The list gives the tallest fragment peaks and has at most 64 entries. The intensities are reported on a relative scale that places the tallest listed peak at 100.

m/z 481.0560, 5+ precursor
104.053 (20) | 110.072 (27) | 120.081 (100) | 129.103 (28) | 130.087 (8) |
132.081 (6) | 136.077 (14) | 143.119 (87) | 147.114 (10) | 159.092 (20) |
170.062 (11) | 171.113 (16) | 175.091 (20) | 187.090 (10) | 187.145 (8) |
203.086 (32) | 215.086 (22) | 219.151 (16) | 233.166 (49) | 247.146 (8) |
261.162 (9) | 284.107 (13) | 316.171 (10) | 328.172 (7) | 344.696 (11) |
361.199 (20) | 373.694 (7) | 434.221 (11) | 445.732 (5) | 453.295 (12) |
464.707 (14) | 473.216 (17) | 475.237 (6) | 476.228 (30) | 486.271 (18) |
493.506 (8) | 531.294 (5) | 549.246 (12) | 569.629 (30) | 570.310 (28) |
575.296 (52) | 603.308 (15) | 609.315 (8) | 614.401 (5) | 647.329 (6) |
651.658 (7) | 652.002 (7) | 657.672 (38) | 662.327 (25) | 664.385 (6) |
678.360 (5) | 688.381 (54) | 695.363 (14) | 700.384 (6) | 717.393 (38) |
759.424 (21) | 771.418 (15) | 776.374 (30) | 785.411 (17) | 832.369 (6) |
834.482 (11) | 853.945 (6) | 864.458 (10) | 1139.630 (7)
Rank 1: GIFIYTHGEMLPAHGYPELKK
Confidence: highly likely
PTMs: none
Intensity explained: 41%
Bonds covered: 9 of 20
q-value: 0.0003
Neutral mass: 2400.244 Da
Order taken from the database: G1-I2, F3-I4, G8-L11, P12-A13, G15-K20
Assignments: 104.053 imm(M), 110.072 imm(H), 120.081 imm(F), 129.103 y1-H2O, 130.087 y1-NH3, 136.077 imm(Y), 143.119 a2, 147.114 y1, 171.113 b2, 486.271 y8 2+, 569.629 y15 3+, 570.310 y10 2+, 603.308 y16 3+, 657.672 y17 3+, 695.363 b6, 785.411 y14 2+, 834.482 y7, 853.945 y15 2+, 1139.630 y10

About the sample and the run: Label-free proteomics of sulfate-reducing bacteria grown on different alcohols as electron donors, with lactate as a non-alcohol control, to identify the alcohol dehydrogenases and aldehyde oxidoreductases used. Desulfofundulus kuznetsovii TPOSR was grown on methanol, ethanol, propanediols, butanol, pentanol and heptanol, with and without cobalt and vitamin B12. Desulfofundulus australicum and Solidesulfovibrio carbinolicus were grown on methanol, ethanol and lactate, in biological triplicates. The sample: material: cells; genotype: wild type; treatment: electron donor: methanol; dose: 20 mM; medium: sulfate basal medium with cobalt and vitamin B12; time: mid-exponential phase. Digestion protease: trypsin. MS2 spectra: HCD, acquired on Orbitrap Exploris 480.